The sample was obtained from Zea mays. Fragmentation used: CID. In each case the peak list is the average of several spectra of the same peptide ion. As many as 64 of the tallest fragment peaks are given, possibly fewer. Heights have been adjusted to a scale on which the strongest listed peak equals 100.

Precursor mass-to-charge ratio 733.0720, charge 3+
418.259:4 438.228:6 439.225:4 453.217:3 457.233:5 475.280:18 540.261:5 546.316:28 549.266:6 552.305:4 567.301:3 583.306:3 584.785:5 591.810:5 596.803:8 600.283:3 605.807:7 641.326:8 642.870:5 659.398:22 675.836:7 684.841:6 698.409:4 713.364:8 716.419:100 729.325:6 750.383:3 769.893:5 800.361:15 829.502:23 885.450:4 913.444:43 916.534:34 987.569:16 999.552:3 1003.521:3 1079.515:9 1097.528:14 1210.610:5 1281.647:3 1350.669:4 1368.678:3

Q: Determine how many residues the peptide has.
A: 22 amino acid residues.

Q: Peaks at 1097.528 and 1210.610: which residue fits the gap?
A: The difference is 113.082, which corresponds to leucine or isoleucine (L/I), residue mass 113.084.

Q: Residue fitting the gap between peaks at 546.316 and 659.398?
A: The residue mass of leucine or isoleucine (L/I) is 113.084, which matches the gap of 113.082.

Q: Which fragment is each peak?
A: y(4) = 418.259, y(5) = 475.280, y(6) = 546.316, y(7) = 659.398, y(8) = 716.419, y(9) = 829.502, y(10) = 916.534, y(11) = 987.569, y(14)++ = 642.870, b(6) = 729.325, b(7) = 800.361, b(8) = 913.444, b(10) = 1097.528, b(10)++ = 549.266, b(11) = 1210.610, b(11)++ = 605.807, b(12) = 1281.647, b(12)++ = 641.326, b(13) = 1368.678, b(13)++ = 684.841, b(15)++ = 769.893, y(8)-H2O = 698.409, b(10)-H2O = 1079.515, b(10)-H2O++ = 540.261, b(11)-H2O++ = 596.803, b(13)-H2O = 1350.669, b(13)-H2O++ = 675.836, a(8) = 885.450, int. PFHA = 453.217

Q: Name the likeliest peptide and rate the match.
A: AEFPFHAIPSLASLGLAGGTIK - 99%

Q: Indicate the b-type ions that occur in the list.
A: b6, b7, b8, b10, b11, b12, b13 and b15.

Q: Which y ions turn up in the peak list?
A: y4, y5, y6, y7, y8, y9, y10, y11 and y14.

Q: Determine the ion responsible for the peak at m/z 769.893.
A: The ion observed at m/z 769.893 is b(15)++. It represents the first 15 residues (AEFPFHAIPSLASLG), charge 2+.

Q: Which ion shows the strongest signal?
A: m/z 716.419: y(8), the last 8 residues (GLAGGTIK), charge 1+.